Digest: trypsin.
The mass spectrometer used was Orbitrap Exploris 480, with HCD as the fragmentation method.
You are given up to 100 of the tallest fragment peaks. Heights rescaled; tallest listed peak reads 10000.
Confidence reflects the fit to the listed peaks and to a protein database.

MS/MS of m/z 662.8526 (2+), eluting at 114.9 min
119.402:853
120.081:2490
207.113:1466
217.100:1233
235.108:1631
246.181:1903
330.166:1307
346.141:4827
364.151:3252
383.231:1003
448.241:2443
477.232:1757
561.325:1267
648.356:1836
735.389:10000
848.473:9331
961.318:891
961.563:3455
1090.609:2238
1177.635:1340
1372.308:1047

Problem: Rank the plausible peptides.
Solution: FSEIISSISDVK
Match confidence: 99%

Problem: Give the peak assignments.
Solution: 120.081 imm F, 207.113 a2, 217.100 b2-18, 235.108 b2, 246.181 y2, 330.166 internal-SEI, 346.141 b3-18, 364.151 b3, 448.241 y4, 477.232 b4, 561.325 y5, 648.356 y6, 735.389 y7, 848.473 y8, 961.563 y9, 1090.609 y10, 1177.635 y11